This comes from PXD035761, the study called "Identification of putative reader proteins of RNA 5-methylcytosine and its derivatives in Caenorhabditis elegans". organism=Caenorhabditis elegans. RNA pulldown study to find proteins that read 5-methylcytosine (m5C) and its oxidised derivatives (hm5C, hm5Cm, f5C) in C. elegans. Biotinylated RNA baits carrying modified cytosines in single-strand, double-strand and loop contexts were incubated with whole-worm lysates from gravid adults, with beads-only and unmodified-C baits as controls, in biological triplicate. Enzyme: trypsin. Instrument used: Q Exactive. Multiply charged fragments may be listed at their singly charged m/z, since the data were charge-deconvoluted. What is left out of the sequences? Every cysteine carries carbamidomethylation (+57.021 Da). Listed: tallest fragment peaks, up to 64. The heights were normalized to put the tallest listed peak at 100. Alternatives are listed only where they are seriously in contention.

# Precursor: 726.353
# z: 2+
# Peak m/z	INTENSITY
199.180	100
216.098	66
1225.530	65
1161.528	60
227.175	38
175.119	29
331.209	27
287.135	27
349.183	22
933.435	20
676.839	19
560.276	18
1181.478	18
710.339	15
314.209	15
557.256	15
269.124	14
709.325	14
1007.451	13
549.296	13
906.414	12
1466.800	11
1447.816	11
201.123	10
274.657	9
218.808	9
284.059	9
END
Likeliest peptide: IISMTAM[Oxidation]NQDGVR (99%)
PTMs: oxidation on M7 | Theoretical neutral mass: 1450.6908 Da | Matched intensity: 55% | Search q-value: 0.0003 | Source protein: WD repeat-containing protein 89 (CELE_T18D3.1, Q22540) | Residues the ladder does not order: A6-D10, G11-V12
Labelled peaks: y1 (175.119) | a2 (199.180) | int IS (201.123) | b2 (227.175) | b3 (314.209) | y3 (331.209) | y8 (906.414) | y9 (1007.451) | y11-CH4SO (1161.528) | y11 (1225.530)